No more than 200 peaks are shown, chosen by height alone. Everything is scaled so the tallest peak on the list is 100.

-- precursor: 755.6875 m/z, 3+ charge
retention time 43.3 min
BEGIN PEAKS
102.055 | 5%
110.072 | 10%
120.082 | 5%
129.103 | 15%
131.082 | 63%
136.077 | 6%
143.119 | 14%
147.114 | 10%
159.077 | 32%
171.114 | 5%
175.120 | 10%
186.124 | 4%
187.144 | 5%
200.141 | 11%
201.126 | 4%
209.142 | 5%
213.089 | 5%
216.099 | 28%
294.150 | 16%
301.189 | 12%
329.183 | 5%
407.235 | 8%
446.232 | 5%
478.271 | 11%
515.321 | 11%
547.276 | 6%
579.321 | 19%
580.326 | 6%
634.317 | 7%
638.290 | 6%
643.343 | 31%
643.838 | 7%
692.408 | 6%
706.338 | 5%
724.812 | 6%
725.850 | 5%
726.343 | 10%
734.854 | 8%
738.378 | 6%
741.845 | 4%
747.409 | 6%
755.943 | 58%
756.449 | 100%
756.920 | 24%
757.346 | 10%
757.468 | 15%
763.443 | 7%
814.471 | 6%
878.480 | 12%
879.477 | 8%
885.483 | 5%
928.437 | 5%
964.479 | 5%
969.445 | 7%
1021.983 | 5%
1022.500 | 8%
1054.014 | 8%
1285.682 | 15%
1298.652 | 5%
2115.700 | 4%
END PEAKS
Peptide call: SAGLENSHVDM[+15.9949]TEDAITALM[+15.9949]K (firm, 99%)
Bonds covered: 11 of 20
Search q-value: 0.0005
Protein match: Lon protease homolog, mitochondrial (PIM1, P36775)
Observed mass: 2264.041 Da
Residues the ladder does not order: S1-A2, E5-E13
Assigned peaks: 102.055 (imm. E), 110.072 (imm. H), 129.103 (y1-H2O), 131.082 (a2), 143.119 (internal GL-CO), 147.114 (y1), 159.077 (b2), 171.114 (internal GL), 216.099 (b3), 294.150 (y2), 301.189 (a4), 329.183 (b4), 407.235 (y3), 478.271 (y4), 515.321 (y5-CH4SO), 579.321 (y5), 580.326 (y5 M+1), 692.408 (y6), 726.343 (y13-H2O^2+), 763.443 (y7), 814.471 (y8-CH4SO), 878.480 (y8), 879.477 (y8 M+1)

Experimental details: The sample material stems from Saccharomyces cerevisiae. Recorded for this sample: material: mitochondria; genotype: fmp40 deletion; method: Orbitrap Exploris 480, DDA positive mode. Proteins were subjected to digestion with trypsin. These are HCD spectra.